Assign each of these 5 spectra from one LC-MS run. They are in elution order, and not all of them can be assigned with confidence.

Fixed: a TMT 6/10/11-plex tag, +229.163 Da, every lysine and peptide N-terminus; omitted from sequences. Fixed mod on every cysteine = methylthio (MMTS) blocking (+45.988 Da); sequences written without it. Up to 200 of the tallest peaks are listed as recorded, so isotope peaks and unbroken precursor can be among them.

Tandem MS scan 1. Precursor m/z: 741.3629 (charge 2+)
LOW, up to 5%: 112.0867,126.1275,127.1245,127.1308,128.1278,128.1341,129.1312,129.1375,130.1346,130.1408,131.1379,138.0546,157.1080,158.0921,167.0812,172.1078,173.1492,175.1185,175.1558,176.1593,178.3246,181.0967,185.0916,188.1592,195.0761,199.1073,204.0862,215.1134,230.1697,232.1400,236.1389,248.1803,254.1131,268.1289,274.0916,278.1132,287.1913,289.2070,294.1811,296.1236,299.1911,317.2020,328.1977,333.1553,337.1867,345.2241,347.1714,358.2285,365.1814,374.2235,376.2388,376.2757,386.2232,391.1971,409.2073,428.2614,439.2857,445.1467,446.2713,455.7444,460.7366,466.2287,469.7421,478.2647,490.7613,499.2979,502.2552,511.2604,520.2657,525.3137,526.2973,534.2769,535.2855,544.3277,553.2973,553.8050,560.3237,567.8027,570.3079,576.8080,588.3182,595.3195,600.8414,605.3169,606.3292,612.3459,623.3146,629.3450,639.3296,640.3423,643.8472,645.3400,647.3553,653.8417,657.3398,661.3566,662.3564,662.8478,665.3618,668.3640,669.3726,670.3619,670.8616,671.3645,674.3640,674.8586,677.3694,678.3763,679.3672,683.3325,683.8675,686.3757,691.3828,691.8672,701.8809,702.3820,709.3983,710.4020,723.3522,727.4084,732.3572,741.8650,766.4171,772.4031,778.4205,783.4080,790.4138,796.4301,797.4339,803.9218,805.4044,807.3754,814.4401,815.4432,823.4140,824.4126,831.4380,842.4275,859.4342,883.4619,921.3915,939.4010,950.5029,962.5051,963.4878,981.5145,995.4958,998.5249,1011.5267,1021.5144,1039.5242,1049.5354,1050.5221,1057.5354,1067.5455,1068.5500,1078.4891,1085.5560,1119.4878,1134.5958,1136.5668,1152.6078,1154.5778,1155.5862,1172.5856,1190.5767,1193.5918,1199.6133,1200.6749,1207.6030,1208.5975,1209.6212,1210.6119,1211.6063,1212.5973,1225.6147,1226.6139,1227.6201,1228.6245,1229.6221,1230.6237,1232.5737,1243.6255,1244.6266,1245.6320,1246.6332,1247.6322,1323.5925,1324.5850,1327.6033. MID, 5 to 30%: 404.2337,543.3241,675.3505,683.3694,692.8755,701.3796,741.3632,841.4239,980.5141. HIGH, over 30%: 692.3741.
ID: SSPSSPS[Phospho]PTLGR
Estimated probability: 0.95
What each peak is:
ion	m/z
immonium R-NH3	112.0867
reporter ion	126.1275
reporter ion	127.1245
reporter ion	127.1308
reporter ion	128.1278
reporter ion	128.1341
reporter ion	129.1312
reporter ion	129.1375
reporter ion	130.1346
reporter ion	130.1408
reporter ion	131.1379
y1-H2O	157.1080
y1-NH3	158.0921
SP-H2O internal	167.0812
y1	175.1185
PT-H2O internal	181.0967
SP internal	185.0916
PT internal	199.1073
y2-NH3	215.1134
cleaved tag	230.1697
y2	232.1400
a1	289.2070
b1	317.2020
y3-NH3	328.1977
y3	345.2241
a2	376.2388
b2-H2O	386.2232
b2	404.2337
y4-H2O	428.2614
y4	446.2713
y10-H3PO4(2+)	490.7613
y5-H2O	525.3137
y5-NH3	526.2973
y11-H3PO4(2+)	534.2769
y5	543.3241
y5 iso1	544.3277
a4	560.3237
b4-H2O	570.3079
b4	588.3182
y6-H3PO4	612.3459
a5	647.3553
b5-H2O	657.3398
b5	675.3505
parent-H3PO4(2+)	692.3741
parent-H3PO4(2+) iso1	692.8755
y7-H3PO4	709.3983
y7-H3PO4 iso1	710.4020
parent-H2O(2+)	732.3572
parent(2+)	741.3632
parent(2+) iso1	741.8650
b6	772.4031
y8-H3PO4	796.4301
y8-H3PO4 iso1	797.4339
y7	807.3754
b7-H3PO4	841.4239
b7-H3PO4 iso1	842.4275
y9-H3PO4	883.4619
b7-H2O	921.3915
b7	939.4010
y10-H3PO4	980.5141
y10-H3PO4 iso1	981.5145
b9-H3PO4	1039.5242
y11-H3PO4	1067.5455
y11-H3PO4 iso1	1068.5500
y10	1078.4891
b9-H2O	1119.4878
b10-H3PO4	1152.6078
b11-H3PO4	1209.6212
b10-H2O	1232.5737

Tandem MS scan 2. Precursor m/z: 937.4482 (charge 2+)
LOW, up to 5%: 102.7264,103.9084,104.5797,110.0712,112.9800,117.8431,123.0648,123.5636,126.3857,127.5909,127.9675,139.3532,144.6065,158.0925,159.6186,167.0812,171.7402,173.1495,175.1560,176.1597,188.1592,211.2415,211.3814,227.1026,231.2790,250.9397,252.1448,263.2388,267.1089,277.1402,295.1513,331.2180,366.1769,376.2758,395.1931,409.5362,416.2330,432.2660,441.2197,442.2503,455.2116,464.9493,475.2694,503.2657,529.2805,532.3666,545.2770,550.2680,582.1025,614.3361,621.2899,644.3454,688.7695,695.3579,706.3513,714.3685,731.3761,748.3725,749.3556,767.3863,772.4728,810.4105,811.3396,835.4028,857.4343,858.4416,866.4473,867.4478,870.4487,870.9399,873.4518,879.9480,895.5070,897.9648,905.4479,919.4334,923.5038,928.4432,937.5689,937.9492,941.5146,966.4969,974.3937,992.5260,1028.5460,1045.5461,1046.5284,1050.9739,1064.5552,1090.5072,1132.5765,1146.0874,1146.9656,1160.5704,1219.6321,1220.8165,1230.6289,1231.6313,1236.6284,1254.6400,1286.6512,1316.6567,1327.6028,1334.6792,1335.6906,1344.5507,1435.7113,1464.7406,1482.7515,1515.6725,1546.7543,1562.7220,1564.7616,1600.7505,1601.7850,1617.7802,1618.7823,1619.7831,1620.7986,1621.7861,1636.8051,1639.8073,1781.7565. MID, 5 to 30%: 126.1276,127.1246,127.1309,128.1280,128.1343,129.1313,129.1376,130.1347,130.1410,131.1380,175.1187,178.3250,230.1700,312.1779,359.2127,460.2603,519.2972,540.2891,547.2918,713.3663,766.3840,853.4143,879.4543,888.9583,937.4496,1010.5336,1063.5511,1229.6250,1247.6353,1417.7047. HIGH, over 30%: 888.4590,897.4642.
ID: ETSPS[Phospho]PLSPEVEHR
Estimated probability: 0.98
What each peak is:
ion	m/z
immonium H	110.0712
reporter ion	126.1276
reporter ion	127.1246
reporter ion	127.1309
reporter ion	128.1280
reporter ion	128.1343
reporter ion	129.1313
reporter ion	129.1376
reporter ion	130.1347
reporter ion	130.1410
reporter ion	131.1380
y1-NH3	158.0925
y1	175.1187
PE internal	227.1026
cleaved tag	230.1700
EH internal	267.1089
y2-NH3	295.1513
y2	312.1779
a1	331.2180
b1	359.2127
VEH internal	366.1769
a2	432.2660
y3	441.2197
b2-H2O	442.2503
PEVE internal	455.2116
b2	460.2603
a3	519.2972
b3-H2O	529.2805
y4	540.2891
b3	547.2918
b4	644.3454
b5-H3PO4	713.3663
b5-H3PO4 iso1	714.3685
y6-H2O	748.3725
y6-NH3	749.3556
y6	766.3840
y6 iso1	767.3863
b5	811.3396
y7-H2O	835.4028
y7	853.4143
parent-H3PO4(2+)	888.4590
parent-H3PO4(2+) iso1	888.9583
b7-H3PO4	923.5038
parent-H2O(2+)	928.4432
parent(2+)	937.4496
parent(2+) iso1	937.9492
y8	966.4969
b8-H3PO4	1010.5336
y9-H2O	1045.5461
y9-NH3	1046.5284
y9	1063.5511
y9 iso1	1064.5552
b8-H2O	1090.5072
y10-H3PO4	1132.5765
y11-H3PO4	1229.6250
y11-H3PO4 iso1	1230.6289
y11-H3PO4 iso2	1231.6313
b10-H3PO4	1236.6284
y12-H3PO4	1316.6567
y11	1327.6028
y13-H3PO4	1417.7047
b12-H3PO4	1464.7406
y13	1515.6725
b12	1562.7220

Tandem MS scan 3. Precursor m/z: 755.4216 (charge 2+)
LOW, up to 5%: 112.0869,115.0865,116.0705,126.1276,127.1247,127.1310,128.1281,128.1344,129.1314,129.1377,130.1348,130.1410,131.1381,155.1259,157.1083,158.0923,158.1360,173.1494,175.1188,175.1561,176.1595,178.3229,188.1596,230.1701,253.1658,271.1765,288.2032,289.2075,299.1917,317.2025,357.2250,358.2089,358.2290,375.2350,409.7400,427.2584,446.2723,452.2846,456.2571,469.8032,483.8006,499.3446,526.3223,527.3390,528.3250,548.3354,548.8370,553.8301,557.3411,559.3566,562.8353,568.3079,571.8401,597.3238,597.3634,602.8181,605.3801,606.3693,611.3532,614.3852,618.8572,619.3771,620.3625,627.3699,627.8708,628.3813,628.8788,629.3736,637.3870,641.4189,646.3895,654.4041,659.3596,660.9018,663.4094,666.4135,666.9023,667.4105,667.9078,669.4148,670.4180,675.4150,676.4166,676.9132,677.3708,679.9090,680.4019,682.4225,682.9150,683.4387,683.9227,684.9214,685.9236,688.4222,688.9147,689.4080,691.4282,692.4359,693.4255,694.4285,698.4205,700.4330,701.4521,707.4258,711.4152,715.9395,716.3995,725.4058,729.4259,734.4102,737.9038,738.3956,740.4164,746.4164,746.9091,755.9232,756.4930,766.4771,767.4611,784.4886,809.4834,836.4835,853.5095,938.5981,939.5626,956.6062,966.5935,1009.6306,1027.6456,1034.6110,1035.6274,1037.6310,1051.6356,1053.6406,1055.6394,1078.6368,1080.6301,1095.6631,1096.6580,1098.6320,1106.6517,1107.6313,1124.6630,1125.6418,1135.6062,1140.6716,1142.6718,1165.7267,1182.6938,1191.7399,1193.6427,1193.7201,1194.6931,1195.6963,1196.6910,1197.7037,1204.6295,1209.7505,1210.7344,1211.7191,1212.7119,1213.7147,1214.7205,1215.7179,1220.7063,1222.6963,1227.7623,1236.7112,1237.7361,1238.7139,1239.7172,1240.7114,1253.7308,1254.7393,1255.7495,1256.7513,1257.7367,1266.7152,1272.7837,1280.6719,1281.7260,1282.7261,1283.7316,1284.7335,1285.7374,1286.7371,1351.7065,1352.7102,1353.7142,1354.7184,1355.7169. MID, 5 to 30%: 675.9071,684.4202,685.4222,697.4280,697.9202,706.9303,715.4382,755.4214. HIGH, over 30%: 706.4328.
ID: SPLRTS[Phospho]LASLR
Estimated probability: 0.80
Other candidates: SPLRT[Phospho]SLASLR, probability 0.05
Localization is not certain.
What each peak is for the first candidate:
ion	m/z
immonium R-NH3	112.0869
reporter ion	126.1276
reporter ion	127.1247
reporter ion	127.1310
reporter ion	128.1281
reporter ion	128.1344
reporter ion	129.1314
reporter ion	129.1377
reporter ion	130.1348
reporter ion	130.1410
reporter ion	131.1381
y1-H2O	157.1083
y1-NH3	158.0923
y1	175.1188
cleaved tag	230.1701
y2-NH3	271.1765
y2	288.2032
a1	289.2075
b1	317.2025
y3-H2O	357.2250
y3-NH3	358.2089
y3	375.2350
b6-H3PO4(2+)	427.2584
y4	446.2723
b7-H3PO4(2+)	483.8006
a3	499.3446
b3	527.3390
y10-H3PO4(2+)	548.3354
y10-H3PO4(2+) iso1	548.8370
y5	559.3566
b9-H3PO4(2+)	562.8353
b8(2+)	568.3079
y10(2+)	597.3238
b9-H2O(2+)	602.8181
b10-H3PO4(2+)	619.3771
y6-H3PO4	628.3813
b10-H2O(2+)	659.3596
b4-NH3	666.4135
b4	683.4387
parent-H3PO4(2+)	706.4328
parent-H3PO4(2+) iso1	706.9303
parent-H3PO4(2+) iso2	707.4258
y7-H3PO4	729.4259
parent-H2O(2+)	746.4164
parent-NH3(2+)	746.9091
parent(2+)	755.4214
parent(2+) iso1	755.9232
a5	756.4930
b5-H2O	766.4771
b5-NH3	767.4611
b5	784.4886
b6-H3PO4	853.5095
b7-H3PO4	966.5935
b8-H3PO4	1037.6310
y10-H3PO4	1095.6631
y10-H3PO4 iso1	1096.6580
b9-H3PO4	1124.6630
b8	1135.6062
y10	1193.6427
b9-H2O	1204.6295
b10-H3PO4	1237.7361

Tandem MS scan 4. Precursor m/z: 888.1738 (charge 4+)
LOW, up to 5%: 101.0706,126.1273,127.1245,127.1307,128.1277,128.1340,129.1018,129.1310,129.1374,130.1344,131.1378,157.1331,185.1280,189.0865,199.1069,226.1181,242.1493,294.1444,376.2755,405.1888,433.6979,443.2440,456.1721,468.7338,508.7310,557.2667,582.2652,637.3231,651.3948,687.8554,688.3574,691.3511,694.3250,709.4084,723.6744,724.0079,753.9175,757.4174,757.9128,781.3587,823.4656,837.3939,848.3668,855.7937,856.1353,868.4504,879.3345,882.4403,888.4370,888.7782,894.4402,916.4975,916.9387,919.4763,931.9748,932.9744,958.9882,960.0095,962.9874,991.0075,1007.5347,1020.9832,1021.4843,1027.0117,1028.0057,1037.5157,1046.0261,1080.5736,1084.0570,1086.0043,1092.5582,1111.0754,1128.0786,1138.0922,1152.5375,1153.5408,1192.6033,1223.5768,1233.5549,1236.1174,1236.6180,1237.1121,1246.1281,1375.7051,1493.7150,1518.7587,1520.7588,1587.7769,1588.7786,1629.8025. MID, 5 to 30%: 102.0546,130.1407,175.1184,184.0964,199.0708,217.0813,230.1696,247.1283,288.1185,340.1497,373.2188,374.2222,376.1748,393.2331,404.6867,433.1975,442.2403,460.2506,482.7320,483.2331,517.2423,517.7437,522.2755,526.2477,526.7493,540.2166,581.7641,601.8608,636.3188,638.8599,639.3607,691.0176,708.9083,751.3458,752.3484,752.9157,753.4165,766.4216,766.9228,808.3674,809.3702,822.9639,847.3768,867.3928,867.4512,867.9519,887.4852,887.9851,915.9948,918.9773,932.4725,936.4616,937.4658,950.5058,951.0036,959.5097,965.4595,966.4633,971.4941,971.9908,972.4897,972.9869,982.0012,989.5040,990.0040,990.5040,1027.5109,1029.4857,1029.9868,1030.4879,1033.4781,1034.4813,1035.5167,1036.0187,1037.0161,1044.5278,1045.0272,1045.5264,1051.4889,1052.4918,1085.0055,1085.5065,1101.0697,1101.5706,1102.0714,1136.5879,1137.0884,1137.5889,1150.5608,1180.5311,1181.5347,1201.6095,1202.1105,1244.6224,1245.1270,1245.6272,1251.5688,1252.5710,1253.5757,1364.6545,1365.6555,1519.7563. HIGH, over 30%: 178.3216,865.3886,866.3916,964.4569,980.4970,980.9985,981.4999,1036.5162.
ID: YENDGGVSEAIQPENDIDRILLSHDS[Phospho]PTR
Estimated probability: 0.98
What each peak is:
ion	m/z
immonium Q	101.0706
immonium E	102.0546
reporter ion	126.1273
reporter ion	127.1245
reporter ion	127.1307
reporter ion	128.1277
reporter ion	128.1340
reporter ion	129.1310
reporter ion	129.1374
reporter ion	130.1344
reporter ion	130.1407
reporter ion	131.1378
AI-CO internal	157.1331
y1	175.1184
AI internal	185.1280
SE-CO internal	189.0865
SE-H2O internal	199.0708
PT internal	199.1069
SE internal	217.0813
QP internal	226.1181
cleaved tag	230.1696
IQ internal	242.1493
SEA internal	288.1185
y3	373.2188
y3 iso1	374.2222
b1	393.2331
y4-H3PO4	442.2403
y4-H3PO4 iso1	443.2440
PEND internal	456.1721
b2	522.2755
y4	540.2166
y5-H3PO4	557.2667
b3	636.3188
b3 iso1	637.3231
y11-H3PO4(2+)	638.8599
y11-H3PO4(2+) iso1	639.3607
y6-H3PO4	694.3250
b4	751.3458
b4 iso1	752.3484
y13-H3PO4(2+)	752.9157
y13-H3PO4(2+) iso1	753.4165
y13-H3PO4(2+) iso2	753.9175
y7-H3PO4	781.3587
b5	808.3674
b5 iso1	809.3702
a6	837.3939
b6-H2O	847.3768
b6-NH3	848.3668
b6	865.3886
b6 iso1	866.3916
b6 iso2	867.3928
y15-H3PO4(2+)	867.4512
y15-H3PO4(2+) iso1	867.9519
y15-H3PO4(2+) iso2	868.4504
y7	879.3345
y8-H3PO4	894.4402
y16-H3PO4(2+)	931.9748
y16-H3PO4(2+) iso1	932.4725
y16-H3PO4(2+) iso2	932.9744
a7	936.4616
a7 iso1	937.4658
b7	964.4569
b7 iso1	965.4595
b7 iso2	966.4633
y17-H3PO4(2+)	980.4970
y17-H3PO4(2+) iso1	980.9985
y17-H3PO4(2+) iso2	981.4999
y17-H3PO4(2+) iso3	982.0012
y9-H3PO4	1007.5347
y17(2+)	1029.4857
y17(2+) iso1	1029.9868
y17(2+) iso2	1030.4879
b8-H2O	1033.4781
b8-H2O iso1	1034.4813
y18-H3PO4(2+)	1044.5278
b8	1051.4889
b8 iso1	1052.4918
y18-NH3(2+)	1085.0055
y18-NH3(2+) iso1	1085.5065
y18-NH3(2+) iso2	1086.0043
y19-H3PO4(2+)	1101.0697
y19-H3PO4(2+) iso1	1101.5706
y19-H3PO4(2+) iso2	1102.0714
y20-H3PO4(2+)	1136.5879
y20-H3PO4(2+) iso1	1137.0884
y20-H3PO4(2+) iso2	1137.5889
y20-H3PO4(2+) iso3	1138.0922
a9	1152.5375
a9 iso1	1153.5408
b9	1180.5311
b9 iso1	1181.5347
a10	1223.5768
b10-H2O	1233.5549
y22-H3PO4(2+)	1244.6224
y22-H3PO4(2+) iso1	1245.1270
y22-H3PO4(2+) iso2	1245.6272
y22-H3PO4(2+) iso3	1246.1281
b10	1251.5688
b10 iso1	1252.5710
b10 iso2	1253.5757
b11	1364.6545
b11 iso1	1365.6555
b27-H3PO4(2+)	1588.7786

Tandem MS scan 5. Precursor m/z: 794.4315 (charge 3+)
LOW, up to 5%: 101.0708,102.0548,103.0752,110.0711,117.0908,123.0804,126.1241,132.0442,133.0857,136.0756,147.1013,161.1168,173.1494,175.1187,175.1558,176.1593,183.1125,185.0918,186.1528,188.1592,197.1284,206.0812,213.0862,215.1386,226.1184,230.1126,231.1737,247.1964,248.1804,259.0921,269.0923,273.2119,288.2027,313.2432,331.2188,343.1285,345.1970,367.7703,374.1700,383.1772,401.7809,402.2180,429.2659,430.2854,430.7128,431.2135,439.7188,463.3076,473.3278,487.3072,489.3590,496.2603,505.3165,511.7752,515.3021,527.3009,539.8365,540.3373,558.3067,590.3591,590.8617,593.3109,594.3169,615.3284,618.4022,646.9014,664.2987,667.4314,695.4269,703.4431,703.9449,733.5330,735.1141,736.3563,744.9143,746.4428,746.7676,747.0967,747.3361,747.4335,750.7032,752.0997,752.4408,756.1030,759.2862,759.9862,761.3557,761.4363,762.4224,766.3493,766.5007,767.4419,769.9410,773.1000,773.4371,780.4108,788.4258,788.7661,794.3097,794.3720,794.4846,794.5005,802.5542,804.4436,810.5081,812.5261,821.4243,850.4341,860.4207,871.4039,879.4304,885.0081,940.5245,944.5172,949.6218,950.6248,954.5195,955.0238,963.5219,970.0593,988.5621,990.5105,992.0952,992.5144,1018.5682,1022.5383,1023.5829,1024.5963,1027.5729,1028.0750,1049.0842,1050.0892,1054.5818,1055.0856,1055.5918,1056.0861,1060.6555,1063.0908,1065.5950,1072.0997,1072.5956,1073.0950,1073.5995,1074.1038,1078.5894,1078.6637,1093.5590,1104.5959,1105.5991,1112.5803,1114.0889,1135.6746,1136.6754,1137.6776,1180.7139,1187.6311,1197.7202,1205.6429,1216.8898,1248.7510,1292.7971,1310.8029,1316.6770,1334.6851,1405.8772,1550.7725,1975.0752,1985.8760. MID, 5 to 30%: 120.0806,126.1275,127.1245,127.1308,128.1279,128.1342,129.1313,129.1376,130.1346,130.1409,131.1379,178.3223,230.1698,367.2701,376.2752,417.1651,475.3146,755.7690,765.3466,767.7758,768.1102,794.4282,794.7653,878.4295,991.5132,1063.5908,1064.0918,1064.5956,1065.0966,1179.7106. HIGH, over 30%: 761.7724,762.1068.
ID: DGICTLLITEFS[Phospho]KK
Estimated probability: 0.99
What each peak is:
ion	m/z
immonium E	102.0548
immonium F	120.0806
reporter ion	126.1241
reporter ion	126.1275
reporter ion	127.1245
reporter ion	127.1308
reporter ion	128.1279
reporter ion	128.1342
reporter ion	129.1313
reporter ion	129.1376
reporter ion	130.1346
reporter ion	130.1409
reporter ion	131.1379
TL-H2O internal	197.1284
TL internal	215.1386
cleaved tag	230.1698
cleaved tag iso1	231.1737
b1	345.1970
y2(2+)	367.2701
y2(2+) iso1	367.7703
y1	376.2752
y3-H3PO4(2+)	401.7809
b2	402.2180
y4-H3PO4(2+)	475.3146
a3	487.3072
b3	515.3021
y5-H3PO4(2+)	539.8365
y5-H3PO4(2+) iso1	540.3373
y6-H3PO4(2+)	590.3591
y6-H3PO4(2+) iso1	590.8617
y7-H3PO4(2+)	646.9014
b4	664.2987
y8-H3PO4(2+)	703.4431
y8-H3PO4(2+) iso1	703.9449
y2	733.5330
b5-H2O	747.3361
y9-H3PO4(2+)	759.9862
parent-H3PO4(3+)	761.7724
parent-H3PO4(3+) iso1	762.1068
b5	765.3466
b5 iso1	766.3493
parent-H2O(3+)	788.4258
parent-H2O(3+) iso1	788.7661
parent(3+)	794.4282
parent(3+) iso1	794.7653
y3-H3PO4	802.5542
y10-H3PO4(2+)	810.5081
a6	850.4341
b6-H2O	860.4207
b6	878.4295
b6 iso1	879.4304
y11-H3PO4(2+)	885.0081
y4-H3PO4	949.6218
y4-H3PO4 iso1	950.6248
b13-H3PO4(2+)	954.5195
b13-H3PO4(2+) iso1	955.0238
a7	963.5219
y13-H3PO4(2+)	970.0593
b7	991.5132
b7 iso1	992.5144
y5-H3PO4	1078.6637
b8	1104.5959
b8 iso1	1105.5991
y6-H3PO4	1179.7106
y6-H3PO4 iso1	1180.7139
b9-H2O	1187.6311
b9	1205.6429
y7-H3PO4	1292.7971
b10-H2O	1316.6770
b10	1334.6851
y8-H3PO4	1405.8772
b12-H3PO4	1550.7725

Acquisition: The sample comes from Mus musculus. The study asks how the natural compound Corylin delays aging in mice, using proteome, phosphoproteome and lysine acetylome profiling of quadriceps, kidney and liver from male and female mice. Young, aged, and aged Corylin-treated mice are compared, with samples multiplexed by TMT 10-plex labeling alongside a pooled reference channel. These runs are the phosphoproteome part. Sample details: strain: C57BL/6J; material: quadriceps muscle; extract: TiO2 phosphopeptide enrichment (acetyl-lysine flow-through); sex: female; mixed groups: young, aged, aged + Corylin, pooled reference. Proteolysis: trypsin. The experiment used Orbitrap Fusion Lumos as its mass spectrometer.